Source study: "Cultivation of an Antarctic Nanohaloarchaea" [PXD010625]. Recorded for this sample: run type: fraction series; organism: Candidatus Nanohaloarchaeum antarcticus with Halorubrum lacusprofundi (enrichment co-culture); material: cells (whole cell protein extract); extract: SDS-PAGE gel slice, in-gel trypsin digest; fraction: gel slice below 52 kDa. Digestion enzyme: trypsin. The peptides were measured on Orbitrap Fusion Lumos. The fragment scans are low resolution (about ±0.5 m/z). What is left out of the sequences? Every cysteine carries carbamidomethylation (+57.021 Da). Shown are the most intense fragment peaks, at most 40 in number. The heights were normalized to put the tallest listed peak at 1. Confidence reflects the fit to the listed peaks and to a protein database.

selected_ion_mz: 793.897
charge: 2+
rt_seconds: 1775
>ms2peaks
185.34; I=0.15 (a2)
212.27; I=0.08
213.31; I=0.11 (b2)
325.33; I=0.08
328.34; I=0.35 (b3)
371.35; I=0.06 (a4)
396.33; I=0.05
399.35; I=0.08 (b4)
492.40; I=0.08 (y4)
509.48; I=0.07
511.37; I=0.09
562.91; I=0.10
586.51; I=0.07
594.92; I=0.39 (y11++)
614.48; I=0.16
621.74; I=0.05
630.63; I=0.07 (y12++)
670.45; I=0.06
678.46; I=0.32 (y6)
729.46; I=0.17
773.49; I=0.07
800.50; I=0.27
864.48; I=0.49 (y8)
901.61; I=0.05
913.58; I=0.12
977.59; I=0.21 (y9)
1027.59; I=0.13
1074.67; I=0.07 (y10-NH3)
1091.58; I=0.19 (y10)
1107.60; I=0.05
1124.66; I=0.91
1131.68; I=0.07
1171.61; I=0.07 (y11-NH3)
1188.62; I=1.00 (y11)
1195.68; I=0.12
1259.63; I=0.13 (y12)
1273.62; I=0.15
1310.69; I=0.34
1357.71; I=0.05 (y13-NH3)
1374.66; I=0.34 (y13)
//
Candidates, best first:
* LVDAPNLADGEAVM(+15.99)R | 0.99
Explained intensity: 56%
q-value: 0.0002
Order not fixed by the main ion series: L1-V2, A8-D9, G10-E11, A12-R15